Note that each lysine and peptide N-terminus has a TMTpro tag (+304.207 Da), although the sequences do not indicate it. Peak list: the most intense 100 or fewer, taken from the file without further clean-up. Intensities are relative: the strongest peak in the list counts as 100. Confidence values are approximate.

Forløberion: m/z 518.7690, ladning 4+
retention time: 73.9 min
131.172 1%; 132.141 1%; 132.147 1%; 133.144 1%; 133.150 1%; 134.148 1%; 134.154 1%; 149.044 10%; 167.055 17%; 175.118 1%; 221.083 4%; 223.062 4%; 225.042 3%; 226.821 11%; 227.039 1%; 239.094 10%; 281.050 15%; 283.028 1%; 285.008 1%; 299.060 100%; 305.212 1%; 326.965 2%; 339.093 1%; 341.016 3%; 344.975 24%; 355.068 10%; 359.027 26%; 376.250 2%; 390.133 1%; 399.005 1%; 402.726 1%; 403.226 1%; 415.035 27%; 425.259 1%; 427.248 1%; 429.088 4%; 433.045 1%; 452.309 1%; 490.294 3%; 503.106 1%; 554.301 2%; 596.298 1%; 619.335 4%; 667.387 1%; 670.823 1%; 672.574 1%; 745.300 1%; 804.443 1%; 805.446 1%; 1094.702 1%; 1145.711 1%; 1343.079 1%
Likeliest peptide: ANELMEEFHIEHLR
Match confidence: 90%
Alternatives: none close
Calculated mass: 2071.0481 Da | Precursor error: -0.6 ppm | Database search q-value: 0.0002
Fragment ions: 132.14 (reporter) | 132.15 (reporter) | 133.14 (reporter) | 133.15 (reporter) | 134.15 (reporter) | 134.15 (reporter) | 175.12 (y1) | 305.21 (whole tag) | 376.25 (b1) | 402.73 (y6^2) | 403.23 (y6^2 M+1) | 425.26 (y3) | 490.29 (b2) | 554.30 (y4) | 596.30 (y9-H2O^2) | 619.34 (b3) | 667.39 (y5) | 670.82 (y10^2) | 804.44 (y6) | 805.45 (y6 M+1)

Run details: Proteins were cut into peptides with trypsin. Run on Orbitrap Fusion Lumos.